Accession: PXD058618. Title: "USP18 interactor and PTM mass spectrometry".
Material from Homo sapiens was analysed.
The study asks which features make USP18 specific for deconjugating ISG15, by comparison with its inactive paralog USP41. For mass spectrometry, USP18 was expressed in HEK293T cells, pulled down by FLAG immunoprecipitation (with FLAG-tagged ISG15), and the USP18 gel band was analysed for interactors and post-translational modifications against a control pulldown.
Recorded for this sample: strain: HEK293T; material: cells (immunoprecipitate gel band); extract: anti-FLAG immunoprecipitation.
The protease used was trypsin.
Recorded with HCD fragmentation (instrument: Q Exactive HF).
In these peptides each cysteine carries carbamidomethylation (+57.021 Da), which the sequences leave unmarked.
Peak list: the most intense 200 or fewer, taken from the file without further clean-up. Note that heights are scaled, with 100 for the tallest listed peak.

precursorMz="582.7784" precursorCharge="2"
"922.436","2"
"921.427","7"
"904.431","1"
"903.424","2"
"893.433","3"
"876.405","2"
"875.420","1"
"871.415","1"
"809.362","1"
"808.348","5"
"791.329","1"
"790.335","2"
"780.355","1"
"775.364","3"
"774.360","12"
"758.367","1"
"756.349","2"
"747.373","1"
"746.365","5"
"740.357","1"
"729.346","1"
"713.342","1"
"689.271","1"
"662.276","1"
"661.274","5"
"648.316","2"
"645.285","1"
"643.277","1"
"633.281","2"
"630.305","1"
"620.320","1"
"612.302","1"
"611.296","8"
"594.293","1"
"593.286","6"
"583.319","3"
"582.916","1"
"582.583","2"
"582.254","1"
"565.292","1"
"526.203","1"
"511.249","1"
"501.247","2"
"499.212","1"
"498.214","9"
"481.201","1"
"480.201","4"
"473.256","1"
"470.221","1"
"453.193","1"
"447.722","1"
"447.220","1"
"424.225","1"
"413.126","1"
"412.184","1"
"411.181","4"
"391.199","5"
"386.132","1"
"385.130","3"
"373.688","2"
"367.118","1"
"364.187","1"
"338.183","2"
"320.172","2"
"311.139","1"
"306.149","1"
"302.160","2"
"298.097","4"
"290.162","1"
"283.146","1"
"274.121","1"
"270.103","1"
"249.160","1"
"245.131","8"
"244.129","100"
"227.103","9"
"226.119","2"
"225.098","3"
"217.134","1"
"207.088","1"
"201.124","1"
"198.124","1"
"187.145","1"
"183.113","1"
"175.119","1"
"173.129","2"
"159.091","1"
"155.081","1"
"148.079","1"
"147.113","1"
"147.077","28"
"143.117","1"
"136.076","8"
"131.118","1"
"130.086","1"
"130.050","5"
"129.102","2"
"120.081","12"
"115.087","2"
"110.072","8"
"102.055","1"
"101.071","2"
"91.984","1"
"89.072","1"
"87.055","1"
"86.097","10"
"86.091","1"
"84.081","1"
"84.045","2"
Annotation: 147.077 (y1 +Q), 244.129 (y2 +P), 391.199 (y3 +F), 274.121 (b2 +IC), 411.181 (b3 +H), 498.214 (b4 +S), 611.296 (b5 +L), 306.149 (b5^2+), 774.360 (b6 +Y), 921.427 (b7 +F), 130.050 (y1-NH3), 226.119 (y2-H2O), 227.103 (y2-NH3), 480.201 (b4-H2O), 593.286 (b5-H2O), 756.349 (b6-H2O), 903.424 (b7-H2O), 470.221 (a4), 746.365 (a6), 893.433 (a7), 173.129 (internal SL-CO), 183.113 (internal SL-H2O), 201.124 (internal SL), 207.088 (internal HS-H2O), 225.098 (internal HS), 270.103 (internal CH-CO), 283.146 (internal YF-CO), 298.097 (internal CH), 311.139 (internal YF), 320.172 (internal HSL-H2O), 338.183 (internal HSL), 364.187 (internal SLY), 367.118 (internal CHS-H2O), 385.130 (internal CHS), 424.225 (internal LYF), 501.247 (internal HSLY), 84.045 (immonium Q-NH3), 86.097 (immonium L/I), 101.071 (immonium Q), 110.072 (immonium H), 120.081 (immonium F), 136.076 (immonium Y), 148.079 (y1 M+1), 245.131 (y2 M+1), 386.132 (internal CHS M+1), 412.184 (b3 M+1), 481.201 (b4-H2O M+1), 499.212 (b4 M+1), 594.293 (b5-H2O M+1), 612.302 (b5 M+1), 747.373 (a6 M+1), 775.364 (b6 M+1), 904.431 (b7-H2O M+1), 922.436 (b7 M+1)
Matches:
1. ICHSLYFPQ (secure, 99%)
Modified residues: only the fixed ones
Chemical formula: C54H77N13O14S
Theoretical neutral mass: 1163.5434 Da
Mass error: -1.0 ppm
Share of listed intensity explained: 83%
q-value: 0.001
Taxon: Homo sapiens
Precursor neutral mass: 1163.542 Da
Stretches of unproven order: I1-C2